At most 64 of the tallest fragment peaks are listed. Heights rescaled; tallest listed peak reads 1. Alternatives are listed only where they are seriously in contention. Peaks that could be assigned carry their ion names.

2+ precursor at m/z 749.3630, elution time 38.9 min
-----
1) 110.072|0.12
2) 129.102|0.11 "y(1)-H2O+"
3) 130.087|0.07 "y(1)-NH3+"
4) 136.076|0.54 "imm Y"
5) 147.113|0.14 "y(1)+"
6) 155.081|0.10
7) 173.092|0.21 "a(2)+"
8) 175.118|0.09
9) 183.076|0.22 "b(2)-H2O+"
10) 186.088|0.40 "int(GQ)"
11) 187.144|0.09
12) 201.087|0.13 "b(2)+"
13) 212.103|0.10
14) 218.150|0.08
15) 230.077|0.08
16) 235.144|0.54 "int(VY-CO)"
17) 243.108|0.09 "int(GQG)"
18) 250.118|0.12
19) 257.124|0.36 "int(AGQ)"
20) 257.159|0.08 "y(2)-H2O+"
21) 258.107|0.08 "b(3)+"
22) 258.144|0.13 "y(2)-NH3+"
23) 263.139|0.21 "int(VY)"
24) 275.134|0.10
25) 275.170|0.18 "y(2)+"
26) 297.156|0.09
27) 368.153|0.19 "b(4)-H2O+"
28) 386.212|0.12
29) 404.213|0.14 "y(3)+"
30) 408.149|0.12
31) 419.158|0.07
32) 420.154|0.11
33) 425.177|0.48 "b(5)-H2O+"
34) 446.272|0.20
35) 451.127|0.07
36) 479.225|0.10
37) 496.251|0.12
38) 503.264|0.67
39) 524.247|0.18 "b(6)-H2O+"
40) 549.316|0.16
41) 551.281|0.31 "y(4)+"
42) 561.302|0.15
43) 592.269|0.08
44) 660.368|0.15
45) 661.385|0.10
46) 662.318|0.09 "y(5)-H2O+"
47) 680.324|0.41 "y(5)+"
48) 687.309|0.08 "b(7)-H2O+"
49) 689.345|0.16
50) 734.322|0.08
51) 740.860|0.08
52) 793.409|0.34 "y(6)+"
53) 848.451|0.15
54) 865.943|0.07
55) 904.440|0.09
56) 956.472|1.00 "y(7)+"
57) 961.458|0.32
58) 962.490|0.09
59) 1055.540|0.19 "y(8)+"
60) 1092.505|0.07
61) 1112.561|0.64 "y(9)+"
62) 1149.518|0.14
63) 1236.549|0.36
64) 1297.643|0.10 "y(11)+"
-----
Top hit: EAGQGVYIEFEQK
Posterior probability: 0.99
Monoisotopic mass: 1496.7147 Da
Mass error: -2.2 ppm
Matched intensity: 61%
Bonds covered: 11 of 12
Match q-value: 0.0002
From protein: N-acyl-aliphatic-L-amino acid amidohydrolase (PSYICH_LOCUS15695, A0A9P0DDZ4)
Location: 300-312
Measured neutral mass: 1496.711 Da

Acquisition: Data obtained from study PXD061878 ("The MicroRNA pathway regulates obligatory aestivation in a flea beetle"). This sample is of Psylliodes chrysocephalus origin. Sample details: material: whole body, adult females (pool of 4). Proteins were digested with trypsin. Instrument: Q Exactive, HCD.